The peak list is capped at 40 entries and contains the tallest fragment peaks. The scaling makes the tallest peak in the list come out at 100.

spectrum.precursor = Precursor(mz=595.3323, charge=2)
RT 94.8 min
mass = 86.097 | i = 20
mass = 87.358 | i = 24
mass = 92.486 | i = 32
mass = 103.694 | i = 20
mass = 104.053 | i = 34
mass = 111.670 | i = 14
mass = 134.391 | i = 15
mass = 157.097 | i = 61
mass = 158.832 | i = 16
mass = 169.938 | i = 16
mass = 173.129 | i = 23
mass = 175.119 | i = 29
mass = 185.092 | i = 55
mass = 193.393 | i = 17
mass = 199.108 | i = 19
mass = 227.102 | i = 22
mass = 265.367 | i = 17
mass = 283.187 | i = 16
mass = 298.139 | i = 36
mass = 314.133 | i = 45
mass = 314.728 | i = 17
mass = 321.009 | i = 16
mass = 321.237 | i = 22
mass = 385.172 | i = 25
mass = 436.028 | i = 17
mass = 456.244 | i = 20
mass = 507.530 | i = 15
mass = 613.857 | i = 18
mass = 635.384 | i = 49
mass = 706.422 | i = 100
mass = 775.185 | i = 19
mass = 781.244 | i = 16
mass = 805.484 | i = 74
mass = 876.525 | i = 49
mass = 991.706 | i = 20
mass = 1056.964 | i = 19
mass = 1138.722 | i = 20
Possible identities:
1) SPEAVAFTVLR - secure, 99%
Molecular formula: C54H88N14O16
Calculated monoisotopic mass: 1188.6503 Da
Precursor mass error: -0.2 ppm
Explained intensity: 56%
Precursor neutral mass: 1188.650 Da
Order taken from the database: S1-P2, F7-L10
Assigned peaks: 86.097 [imm(L/I)], 157.097 [a2+], 175.119 [y1+], 185.092 [b2+], 199.108 [internal PE-CO], 227.102 [internal PE], 298.139 [internal PEA], 314.133 [b3+], 385.172 [b4+], 635.384 [y5+], 706.422 [y6+], 805.484 [y7+], 876.525 [y8+]

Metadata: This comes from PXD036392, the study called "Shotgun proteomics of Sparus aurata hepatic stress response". Origin (species): Sparus aurata. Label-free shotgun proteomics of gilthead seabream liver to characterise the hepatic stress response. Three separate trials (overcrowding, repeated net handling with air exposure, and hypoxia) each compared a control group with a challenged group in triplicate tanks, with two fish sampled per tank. Recorded for this sample: material: liver; trial: net handling; time: 45 days. Proteins were digested with trypsin. MS instrument: Q Exactive.